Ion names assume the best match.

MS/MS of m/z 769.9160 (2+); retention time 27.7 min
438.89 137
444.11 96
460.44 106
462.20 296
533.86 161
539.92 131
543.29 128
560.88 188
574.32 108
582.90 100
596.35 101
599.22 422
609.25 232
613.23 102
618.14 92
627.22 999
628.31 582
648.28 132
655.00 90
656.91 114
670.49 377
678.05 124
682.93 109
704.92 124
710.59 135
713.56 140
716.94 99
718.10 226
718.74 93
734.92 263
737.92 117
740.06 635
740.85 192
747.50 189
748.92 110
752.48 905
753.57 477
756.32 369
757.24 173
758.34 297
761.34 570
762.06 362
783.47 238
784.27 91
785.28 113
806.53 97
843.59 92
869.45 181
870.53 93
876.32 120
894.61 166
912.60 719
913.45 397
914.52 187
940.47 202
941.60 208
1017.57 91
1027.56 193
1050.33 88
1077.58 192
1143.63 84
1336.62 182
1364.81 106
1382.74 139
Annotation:
462.20	y4
599.22	y5
670.49	y6
783.47	y7
912.60	y8
1027.56	y9
678.05	y12^2+
627.22	b6
756.32	b7
869.45	b8
940.47	b9
1077.58	b10
1364.81	b13
609.25	b6-H2O
761.34	precursor-H2O^2+
757.24	b7 13C
870.53	b8 13C
913.45	y8 13C
Leading candidate: ALGRNDELAHSSIR
Est. probability: 99%
Elemental formula: C63H107N23O22 | Error: +13.9 ppm | Residues whose order the peaks leave open: A1-L2, G3-N5, S11-I13

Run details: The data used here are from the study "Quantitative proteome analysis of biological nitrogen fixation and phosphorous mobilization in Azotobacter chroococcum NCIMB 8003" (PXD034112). Enzyme used for proteolysis: trypsin. Instrument used: Orbitrap Fusion. Fragmentation used: CID. Fragments were measured at unit resolution, so match them within 0.5 m/z.